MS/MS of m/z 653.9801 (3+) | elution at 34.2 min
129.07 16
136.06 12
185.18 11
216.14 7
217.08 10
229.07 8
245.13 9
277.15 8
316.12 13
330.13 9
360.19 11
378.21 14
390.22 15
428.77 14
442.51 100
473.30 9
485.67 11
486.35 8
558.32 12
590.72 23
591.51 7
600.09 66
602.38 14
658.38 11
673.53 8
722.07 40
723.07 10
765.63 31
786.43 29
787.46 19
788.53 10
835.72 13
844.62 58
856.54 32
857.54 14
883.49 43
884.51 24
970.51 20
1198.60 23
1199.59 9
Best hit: GSQGTSPFPMSPPSPDSRK
Confidence in the match: 99%
Modifications: none; Precursor mass error: +1.5 ppm; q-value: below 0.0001; Protein: Liprin-beta-1 (Ppfibp1, Q8C8U0); Organism: Mus musculus; Order not shown by the fragments: G1-Q3, P9-M10, P13-S14, P15-D16, S17-K19
Peak labels:
| m/z | ion |
|---|---|
| 390.22 | y3 |
| 602.38 | y5 |
| 786.43 | y7 |
| 883.49 | y8 |
| 442.51 | y8²⁺ |
| 970.51 | y9 |
| 485.67 | y9²⁺ |
| 1198.60 | y11 |
| 600.09 | y11²⁺ |
| 673.53 | y12²⁺ |
| 722.07 | y13²⁺ |
| 765.63 | y14²⁺ |
| 844.62 | y16²⁺ |
| 330.13 | b4 |
| 216.14 | b5²⁺ |
| 129.07 | y1-H2O |
| 245.13 | a3 |
| 787.46 | y7 13C |
| 884.51 | y8 13C |
| 1199.59 | y11 13C |

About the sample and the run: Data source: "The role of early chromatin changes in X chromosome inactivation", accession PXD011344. Source organism: Mus musculus. Experimental condition: strain: TX1072 female embryonic stem cell line or derived clone; material: embryonic stem cell nuclear extract; extract: anti-FLAG immunoprecipitation, on-bead digest. The proteins had been digested by trypsin. Mass spectrometer: Orbitrap Fusion. Fragmentation method: HCD. Fragments were measured at unit resolution, so match them within 0.5 m/z.